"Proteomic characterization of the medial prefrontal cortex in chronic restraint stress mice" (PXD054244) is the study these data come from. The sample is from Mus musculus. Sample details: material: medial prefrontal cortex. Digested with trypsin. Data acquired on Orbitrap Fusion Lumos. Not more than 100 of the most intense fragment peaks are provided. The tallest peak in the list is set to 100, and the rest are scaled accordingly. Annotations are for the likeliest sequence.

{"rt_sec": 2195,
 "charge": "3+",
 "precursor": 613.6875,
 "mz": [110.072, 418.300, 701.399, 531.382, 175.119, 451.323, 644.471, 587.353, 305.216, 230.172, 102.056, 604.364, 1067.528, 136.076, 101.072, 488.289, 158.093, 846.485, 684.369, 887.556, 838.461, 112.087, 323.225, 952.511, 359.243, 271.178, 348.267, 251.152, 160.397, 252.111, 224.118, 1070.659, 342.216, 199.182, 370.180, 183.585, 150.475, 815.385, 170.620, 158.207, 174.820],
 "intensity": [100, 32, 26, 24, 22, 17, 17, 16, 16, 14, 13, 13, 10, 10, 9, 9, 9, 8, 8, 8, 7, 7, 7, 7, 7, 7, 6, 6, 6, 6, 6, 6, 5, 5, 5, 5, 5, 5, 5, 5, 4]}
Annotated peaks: y1 (175.12); y3 (359.24); y4 (488.29); y5 (587.35); y6 (701.40); y7 (838.46); y8 (952.51); y9 (1067.53); b1 (418.30); b2 (531.38); b3 (644.47); b5 (887.56); y1-17 (158.09); y2-17 (271.18); y3-17 (342.22); y6-17 (684.37); int(NH-28) (224.12); int(NH) (252.11); imm Q (101.07); imm E (102.06); imm H (110.07); imm R-17 (112.09); tag ion (305.22)
Potential peptides:
* (+304.21)-LLLQDNHNVEALR (almost certain)
Elemental formula: C74[13C]7H136N22[15N]2O24
Calculated monoisotopic mass: 1838.0335 Da
Share of listed intensity explained: 74%
Backbone bonds with an ion: 11 of 12
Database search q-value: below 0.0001
Protein match: Tetratricopeptide repeat protein 21B (Ttc21b, Q0HA38)
Protein positions: 238-250
Taxon: Mus musculus
Observed mass: 1838.041 Da
Order taken from the database: A11-L12